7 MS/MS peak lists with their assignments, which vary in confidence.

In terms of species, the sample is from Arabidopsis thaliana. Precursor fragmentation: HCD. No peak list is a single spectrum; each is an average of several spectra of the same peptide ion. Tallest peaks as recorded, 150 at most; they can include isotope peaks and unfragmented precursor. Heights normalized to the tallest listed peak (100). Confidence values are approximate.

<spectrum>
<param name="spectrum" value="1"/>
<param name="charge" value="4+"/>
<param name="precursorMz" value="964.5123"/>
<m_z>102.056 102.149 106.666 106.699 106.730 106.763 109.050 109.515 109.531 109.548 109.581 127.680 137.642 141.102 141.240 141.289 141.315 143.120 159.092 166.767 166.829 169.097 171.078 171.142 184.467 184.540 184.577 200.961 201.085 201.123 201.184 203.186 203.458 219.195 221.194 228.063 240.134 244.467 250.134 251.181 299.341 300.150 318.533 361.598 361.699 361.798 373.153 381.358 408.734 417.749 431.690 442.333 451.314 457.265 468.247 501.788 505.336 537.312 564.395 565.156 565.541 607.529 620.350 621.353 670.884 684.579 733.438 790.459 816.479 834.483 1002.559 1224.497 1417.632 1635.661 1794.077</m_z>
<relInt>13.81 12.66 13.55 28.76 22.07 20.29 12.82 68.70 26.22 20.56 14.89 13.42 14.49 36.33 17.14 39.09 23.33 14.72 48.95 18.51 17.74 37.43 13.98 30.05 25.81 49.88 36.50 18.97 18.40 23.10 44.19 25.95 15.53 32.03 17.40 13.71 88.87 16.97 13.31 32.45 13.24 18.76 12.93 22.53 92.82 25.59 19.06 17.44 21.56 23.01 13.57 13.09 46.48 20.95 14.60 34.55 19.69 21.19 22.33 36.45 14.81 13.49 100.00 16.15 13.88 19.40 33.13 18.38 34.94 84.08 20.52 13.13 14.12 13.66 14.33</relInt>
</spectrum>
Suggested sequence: [iTRAQ8plex]-TVDLTPAAVEAIAESFGEWVAATESNGNGVIK[iTRAQ8plex] 0.60
Peak identities:
- imm E, 102.056
- imm W, 159.092
- PAA internal, 240.134
- AVE internal, 300.150
- GEW internal, 373.153
- y1, 451.314
- PAAVE internal, 468.247
- b2, 505.336
- y2, 564.395
- b3, 620.350
- b3 isotope, 621.353
- b4, 733.438
- b5-18, 816.479
- b5, 834.483
- b7, 1002.559

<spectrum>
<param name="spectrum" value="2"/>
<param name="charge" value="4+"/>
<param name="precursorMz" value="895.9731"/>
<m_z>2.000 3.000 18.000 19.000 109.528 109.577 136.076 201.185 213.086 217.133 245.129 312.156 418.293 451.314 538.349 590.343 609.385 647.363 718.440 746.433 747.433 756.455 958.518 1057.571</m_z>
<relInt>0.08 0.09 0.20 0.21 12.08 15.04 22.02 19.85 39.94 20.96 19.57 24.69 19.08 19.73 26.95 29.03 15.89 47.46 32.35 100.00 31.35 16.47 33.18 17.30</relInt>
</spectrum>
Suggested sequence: [iTRAQ8plex]-GLN[Deamidated]GVPDVIEC[Carbamidomethyl]SYVQSTITELPFFASK[iTRAQ8plex] 0.90
Modified residues: an iTRAQ 8-plex tag on the N-terminus, deamidation on N3, carbamidomethylation on C11 and an iTRAQ 8-plex tag on K27 | Species: Arabidopsis thaliana | Order taken from the database: G1-N3, P6-D7, I9-F23
Peak identities:
- imm Y, 136.076
- PD internal, 213.086
- PF-28 internal, 217.133
- PF internal, 245.129
- VPD internal, 312.156
- y1, 451.314
- y2, 538.349
- b3, 590.343
- y3, 609.385
- b4, 647.363
- a5, 718.440
- b5, 746.433
- b5 isotope, 747.433
- y4, 756.455
- b7, 958.518
- b8, 1057.571

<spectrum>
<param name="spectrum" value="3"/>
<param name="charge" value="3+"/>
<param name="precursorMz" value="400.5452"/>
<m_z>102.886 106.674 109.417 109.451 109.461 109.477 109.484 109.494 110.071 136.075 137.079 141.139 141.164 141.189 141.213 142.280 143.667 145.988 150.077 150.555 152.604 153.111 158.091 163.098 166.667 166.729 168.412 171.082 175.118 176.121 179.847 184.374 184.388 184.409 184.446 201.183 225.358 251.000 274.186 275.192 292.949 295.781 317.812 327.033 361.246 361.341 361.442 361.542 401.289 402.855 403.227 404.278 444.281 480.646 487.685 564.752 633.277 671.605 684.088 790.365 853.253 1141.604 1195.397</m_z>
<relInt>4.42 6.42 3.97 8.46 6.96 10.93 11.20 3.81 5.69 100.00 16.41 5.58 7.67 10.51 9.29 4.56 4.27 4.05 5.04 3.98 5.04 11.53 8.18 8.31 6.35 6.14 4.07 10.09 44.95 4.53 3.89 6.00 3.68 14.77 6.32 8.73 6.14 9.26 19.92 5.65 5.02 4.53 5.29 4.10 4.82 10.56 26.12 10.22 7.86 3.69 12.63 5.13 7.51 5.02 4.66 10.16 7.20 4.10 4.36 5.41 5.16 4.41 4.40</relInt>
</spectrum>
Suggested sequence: [iTRAQ8plex]-VYDDEVR 0.99
Modified residues: an iTRAQ 8-plex tag on the N-terminus | Species: Arabidopsis thaliana | Order taken from the database: none
Peak identities:
- imm Y, 136.075
- imm Y isotope, 137.079
- y1-17, 158.091
- y1, 175.118
- y1 isotope, 176.121
- y2, 274.186
- y2 isotope, 275.192
- y3, 403.227
- b1, 404.278
- y5, 633.277

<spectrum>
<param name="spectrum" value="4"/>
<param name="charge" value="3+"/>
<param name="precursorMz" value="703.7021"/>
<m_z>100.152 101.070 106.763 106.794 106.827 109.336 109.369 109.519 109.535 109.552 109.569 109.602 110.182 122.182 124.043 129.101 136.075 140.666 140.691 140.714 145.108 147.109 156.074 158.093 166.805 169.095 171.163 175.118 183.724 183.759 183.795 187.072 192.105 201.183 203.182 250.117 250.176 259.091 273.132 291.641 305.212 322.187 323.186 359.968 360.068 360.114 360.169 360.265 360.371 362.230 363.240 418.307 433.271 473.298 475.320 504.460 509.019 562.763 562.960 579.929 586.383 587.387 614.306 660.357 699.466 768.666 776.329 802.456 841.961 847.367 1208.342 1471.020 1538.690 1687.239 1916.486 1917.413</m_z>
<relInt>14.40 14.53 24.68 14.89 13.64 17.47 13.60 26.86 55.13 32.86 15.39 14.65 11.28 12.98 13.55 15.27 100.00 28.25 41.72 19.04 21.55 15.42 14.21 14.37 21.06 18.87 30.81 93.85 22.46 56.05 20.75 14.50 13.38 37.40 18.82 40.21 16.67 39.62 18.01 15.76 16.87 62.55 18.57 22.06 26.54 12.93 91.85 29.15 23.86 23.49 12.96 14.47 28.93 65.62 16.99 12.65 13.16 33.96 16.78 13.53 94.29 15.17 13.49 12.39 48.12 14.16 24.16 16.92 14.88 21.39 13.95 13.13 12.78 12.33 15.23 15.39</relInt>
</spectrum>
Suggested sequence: [iTRAQ8plex]-PAILLYTADAGENWDR 0.90
Modified residues: an iTRAQ 8-plex tag on the N-terminus | Species: Arabidopsis thaliana | Order taken from the database: P1-A2, L5-D9, G11-D15
Peak identities:
- imm Y, 136.075
- y1-17, 158.093
- y1, 175.118
- tag ion, 305.212
- b2, 473.298
- b3, 586.383
- b3 isotope, 587.387
- b4, 699.466
- y6, 776.329
- y7, 847.367

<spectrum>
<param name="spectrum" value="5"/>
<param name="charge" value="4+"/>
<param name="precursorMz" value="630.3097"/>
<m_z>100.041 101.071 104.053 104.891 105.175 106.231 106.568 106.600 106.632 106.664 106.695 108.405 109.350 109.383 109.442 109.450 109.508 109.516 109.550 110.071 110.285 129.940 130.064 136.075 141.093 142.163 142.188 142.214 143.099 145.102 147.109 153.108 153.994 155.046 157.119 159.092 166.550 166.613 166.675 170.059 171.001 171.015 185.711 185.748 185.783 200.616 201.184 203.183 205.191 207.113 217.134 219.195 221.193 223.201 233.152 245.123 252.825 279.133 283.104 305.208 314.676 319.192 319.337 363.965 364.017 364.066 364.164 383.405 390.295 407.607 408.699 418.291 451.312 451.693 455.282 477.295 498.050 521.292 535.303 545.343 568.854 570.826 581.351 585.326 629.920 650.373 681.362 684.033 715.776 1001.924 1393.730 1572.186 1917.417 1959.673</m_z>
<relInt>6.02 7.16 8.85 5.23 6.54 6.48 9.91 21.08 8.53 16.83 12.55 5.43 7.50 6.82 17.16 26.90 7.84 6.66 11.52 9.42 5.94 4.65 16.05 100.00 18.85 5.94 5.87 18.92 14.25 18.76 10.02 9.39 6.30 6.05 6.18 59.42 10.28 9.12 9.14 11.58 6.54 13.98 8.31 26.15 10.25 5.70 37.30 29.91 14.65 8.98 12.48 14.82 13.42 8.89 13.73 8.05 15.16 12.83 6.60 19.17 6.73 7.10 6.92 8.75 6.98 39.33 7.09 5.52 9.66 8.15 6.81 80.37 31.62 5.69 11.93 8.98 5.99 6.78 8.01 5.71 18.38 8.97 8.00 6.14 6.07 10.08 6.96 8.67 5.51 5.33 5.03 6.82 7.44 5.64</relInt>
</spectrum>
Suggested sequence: [iTRAQ8plex]-IYSFNEGNYQMWDDK[iTRAQ8plex] 0.90
Modified residues: an iTRAQ 8-plex tag on the N-terminus and an iTRAQ 8-plex tag on K15 | Species: Arabidopsis thaliana | Order taken from the database: S3-W12
Peak identities:
- imm Q, 101.071
- imm M, 104.053
- imm Y, 136.075
- imm W, 159.092
- tag ion, 305.208
- a1, 390.295
- b1, 418.291
- y1, 451.312
- b2, 581.351
- b3-18, 650.373
- y3, 681.362

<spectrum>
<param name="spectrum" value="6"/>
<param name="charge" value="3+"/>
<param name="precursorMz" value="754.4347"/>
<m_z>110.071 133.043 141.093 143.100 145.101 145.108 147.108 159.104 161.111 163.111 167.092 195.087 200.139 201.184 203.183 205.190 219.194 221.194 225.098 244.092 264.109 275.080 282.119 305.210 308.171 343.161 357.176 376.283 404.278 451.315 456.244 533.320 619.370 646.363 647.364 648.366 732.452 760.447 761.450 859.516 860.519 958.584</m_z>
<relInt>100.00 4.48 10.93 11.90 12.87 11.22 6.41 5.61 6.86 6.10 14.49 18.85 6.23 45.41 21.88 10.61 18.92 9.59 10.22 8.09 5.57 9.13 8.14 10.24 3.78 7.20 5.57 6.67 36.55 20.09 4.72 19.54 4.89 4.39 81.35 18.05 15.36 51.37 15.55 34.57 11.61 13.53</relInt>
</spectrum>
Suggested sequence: [iTRAQ8plex]-VENIVVIGHSAC[Carbamidomethyl]GGIK[iTRAQ8plex] 0.90
Modified residues: an iTRAQ 8-plex tag on the N-terminus, carbamidomethylation on C12 and an iTRAQ 8-plex tag on K16 | Order taken from the database: I7-I15
Peak identities:
- imm H, 110.071
- imm C(cam), 133.043
- GH-28 internal, 167.092
- GH internal, 195.087
- HS internal, 225.098
- EN internal, 244.092
- GHS-18 internal, 264.109
- C[Carbamidomethyl]GG internal, 275.080
- GHS internal, 282.119
- tag ion, 305.210
- IGH internal, 308.171
- ENI internal, 357.176
- a1, 376.283
- b1, 404.278
- y1, 451.315
- ENIV internal, 456.244
- b2, 533.320
- a3, 619.370
- b3, 647.364
- b3 isotope, 648.366
- a4, 732.452
- b4, 760.447
- b4 isotope, 761.450
- b5, 859.516
- b5 isotope, 860.519
- b6, 958.584

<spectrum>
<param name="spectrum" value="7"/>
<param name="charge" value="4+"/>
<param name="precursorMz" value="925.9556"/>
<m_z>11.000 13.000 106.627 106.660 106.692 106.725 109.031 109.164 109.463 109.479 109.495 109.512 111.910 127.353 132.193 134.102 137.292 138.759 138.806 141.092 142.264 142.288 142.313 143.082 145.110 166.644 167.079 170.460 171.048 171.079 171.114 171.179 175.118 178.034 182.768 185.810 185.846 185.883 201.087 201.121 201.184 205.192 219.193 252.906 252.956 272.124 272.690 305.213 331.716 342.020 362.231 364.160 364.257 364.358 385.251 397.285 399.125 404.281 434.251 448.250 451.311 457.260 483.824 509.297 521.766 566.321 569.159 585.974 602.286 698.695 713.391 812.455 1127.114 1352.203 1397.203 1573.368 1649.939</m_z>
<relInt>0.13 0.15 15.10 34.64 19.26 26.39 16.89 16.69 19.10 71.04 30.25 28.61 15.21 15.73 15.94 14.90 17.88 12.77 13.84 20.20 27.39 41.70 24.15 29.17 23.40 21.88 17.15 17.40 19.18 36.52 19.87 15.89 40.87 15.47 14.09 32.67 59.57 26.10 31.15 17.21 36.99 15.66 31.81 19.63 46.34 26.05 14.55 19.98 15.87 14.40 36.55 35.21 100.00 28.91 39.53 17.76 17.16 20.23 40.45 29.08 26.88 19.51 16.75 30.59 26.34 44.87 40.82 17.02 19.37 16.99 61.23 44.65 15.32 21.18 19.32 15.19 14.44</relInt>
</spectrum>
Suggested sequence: [iTRAQ8plex]-GFGFVTM[Oxidation]STAAEVEAAAQQFNGYEFEGRPLR 0.60
Peak identities:
- y1, 175.118
- tag ion, 305.213
- b1, 362.231
- y3, 385.251
- b2, 509.297
- b3, 566.321
- b4, 713.391
- b5, 812.455